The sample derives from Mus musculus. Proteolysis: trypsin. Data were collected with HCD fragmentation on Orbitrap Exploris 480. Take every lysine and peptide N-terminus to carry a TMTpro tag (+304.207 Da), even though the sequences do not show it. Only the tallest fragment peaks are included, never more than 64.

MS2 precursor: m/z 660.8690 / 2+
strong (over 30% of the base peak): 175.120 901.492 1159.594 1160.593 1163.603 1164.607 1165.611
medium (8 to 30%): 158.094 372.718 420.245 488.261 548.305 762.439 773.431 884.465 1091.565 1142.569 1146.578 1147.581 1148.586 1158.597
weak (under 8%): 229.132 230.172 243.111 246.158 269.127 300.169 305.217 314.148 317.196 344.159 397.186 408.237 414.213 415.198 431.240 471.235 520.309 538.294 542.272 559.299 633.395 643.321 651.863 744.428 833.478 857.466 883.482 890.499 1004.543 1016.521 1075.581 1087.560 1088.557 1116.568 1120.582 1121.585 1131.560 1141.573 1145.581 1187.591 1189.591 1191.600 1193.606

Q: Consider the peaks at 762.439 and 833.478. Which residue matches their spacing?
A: A difference of 71.039 is observed; it matches alanine (A), residue mass 71.037.

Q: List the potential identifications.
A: DQITAGNAAR
Match confidence: 99%
Lower-ranked matches: none

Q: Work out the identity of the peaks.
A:
901.492	y9
175.120	y1
420.245	b1
548.305	b2
762.439	b4
884.465	y9-NH3
488.261	y5
773.431	y8
158.094	y1-NH3
883.482	y9-H2O
414.213	y4-NH3
890.499	b6
559.299	y6
229.132	y2-NH3
1004.543	b7
317.196	y3
633.395	a3
1075.581	b8
833.478	b5
314.148	int(AGNA)
431.240	y4
246.158	y2
651.863	precursor-H2O++
300.169	y3-NH3
243.111	int(AGN)
305.217	intact tag
744.428	b4-H2O
520.309	a2
643.321	y7-NH3
471.235	y5-NH3
542.272	y6-NH3
344.159	int(TAGN)

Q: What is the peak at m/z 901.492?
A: m/z 901.492 is identified as y9, representing the last 9 residues (QITAGNAAR), charge 1+.